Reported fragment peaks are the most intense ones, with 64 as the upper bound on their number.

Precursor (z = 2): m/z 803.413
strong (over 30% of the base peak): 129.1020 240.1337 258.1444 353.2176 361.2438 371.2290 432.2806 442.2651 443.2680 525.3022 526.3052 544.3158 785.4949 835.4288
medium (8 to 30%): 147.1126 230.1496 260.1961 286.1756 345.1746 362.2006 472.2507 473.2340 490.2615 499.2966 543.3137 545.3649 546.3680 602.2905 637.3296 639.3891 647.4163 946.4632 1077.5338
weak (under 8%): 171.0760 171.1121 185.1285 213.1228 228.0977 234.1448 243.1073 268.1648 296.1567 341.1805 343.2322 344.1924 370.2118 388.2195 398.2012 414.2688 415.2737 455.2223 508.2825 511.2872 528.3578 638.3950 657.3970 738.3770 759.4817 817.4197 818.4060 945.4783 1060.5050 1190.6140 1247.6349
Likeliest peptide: LGTSGLNQPTFQQSK
Confidence in the match: 80%
Could also be: LGSTGLNQPTFQQSK (confidence 15%)
The peaks leave doubt about the order of one residue pair.
Peak assignments (first sequence):
147.1126 y1
234.1448 y2
362.2006 y3
490.2615 y4
637.3296 y5
738.3770 y6
835.4288 y7
1077.5338 y9
1190.6140 y10
1247.6349 y11
171.1121 b2
129.1020 y1-H2O
344.1924 y3-H2O
345.1746 y3-NH3
472.2507 y4-H2O
473.2340 y4-NH3
817.4197 y7-H2O
818.4060 y7-NH3
945.4783 y8-H2O
946.4632 y8-NH3
1060.5050 y9-NH3
341.1805 b4-H2O
398.2012 b5-H2O
511.2872 b6-H2O
240.1337 SGL-H2O internal
258.1444 SGL internal
602.2905 PTFQQ internal

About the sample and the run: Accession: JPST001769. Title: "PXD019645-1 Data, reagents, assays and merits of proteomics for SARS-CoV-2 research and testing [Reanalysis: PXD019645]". Protein digestion was performed with trypsin. MS/MS acquired on Orbitrap Fusion Lumos.